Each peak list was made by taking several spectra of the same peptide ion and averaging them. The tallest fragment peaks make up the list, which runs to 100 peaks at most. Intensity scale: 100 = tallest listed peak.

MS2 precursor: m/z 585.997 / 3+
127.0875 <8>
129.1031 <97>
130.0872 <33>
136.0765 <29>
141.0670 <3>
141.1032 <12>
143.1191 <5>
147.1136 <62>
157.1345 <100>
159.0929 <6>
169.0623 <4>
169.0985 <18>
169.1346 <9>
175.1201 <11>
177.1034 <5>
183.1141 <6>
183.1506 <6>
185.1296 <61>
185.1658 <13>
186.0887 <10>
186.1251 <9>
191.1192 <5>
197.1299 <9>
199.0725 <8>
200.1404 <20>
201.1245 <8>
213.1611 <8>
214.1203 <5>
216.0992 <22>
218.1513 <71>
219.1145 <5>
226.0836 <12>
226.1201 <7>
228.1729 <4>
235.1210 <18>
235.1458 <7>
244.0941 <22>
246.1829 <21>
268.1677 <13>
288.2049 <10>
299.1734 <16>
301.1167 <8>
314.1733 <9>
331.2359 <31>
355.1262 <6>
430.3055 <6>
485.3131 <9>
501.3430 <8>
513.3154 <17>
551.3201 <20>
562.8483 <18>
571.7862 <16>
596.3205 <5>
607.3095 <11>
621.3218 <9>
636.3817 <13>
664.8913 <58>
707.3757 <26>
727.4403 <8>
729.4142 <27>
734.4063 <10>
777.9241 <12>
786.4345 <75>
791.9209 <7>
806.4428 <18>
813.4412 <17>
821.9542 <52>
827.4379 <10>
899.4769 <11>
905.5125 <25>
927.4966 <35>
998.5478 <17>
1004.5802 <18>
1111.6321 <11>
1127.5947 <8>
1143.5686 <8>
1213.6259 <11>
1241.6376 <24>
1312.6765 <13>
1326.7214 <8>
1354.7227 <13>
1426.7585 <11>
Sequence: LANEGFVARAPEAVIAK (confidence 99%)
Modifications: none; Chemical formula: C79H130N22O23; Theoretical neutral mass: 1754.9679 Da; Share of listed intensity explained: 62%; Source protein: Valine--tRNA ligase (valS, P07118); Location: 910-926; Protein's organism: Escherichia coli; Order not fixed by the main ion series: A8-A10, P11-E12
Assigned peaks:
y1-H2O: 129.1031
y1-NH3: 130.0872
internal AP-CO: 141.1032
y1: 147.1136
a2: 157.1345
internal AP: 169.0985
b2: 185.1296
internal VI-CO: 185.1658
internal AN: 186.0887
y2-H2O: 200.1404
y2-NH3: 201.1245
internal VI: 213.1611
internal NE-CO: 216.0992
y2: 218.1513
internal NE-H2O: 226.0836
internal NE: 244.0941
b3: 299.1734
internal NEG: 301.1167
y3: 331.2359
y4: 430.3055
y5: 501.3430
y10++: 513.3154
y11++: 562.8483
y12++: 636.3817
y13++: 664.8913
y7: 727.4403
y14++: 729.4142
y15-NH3++: 777.9241
y15++: 786.4345
y16-NH3++: 813.4412
y16++: 821.9542

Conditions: This one is from Escherichia coli. The fragmentation method was HCD.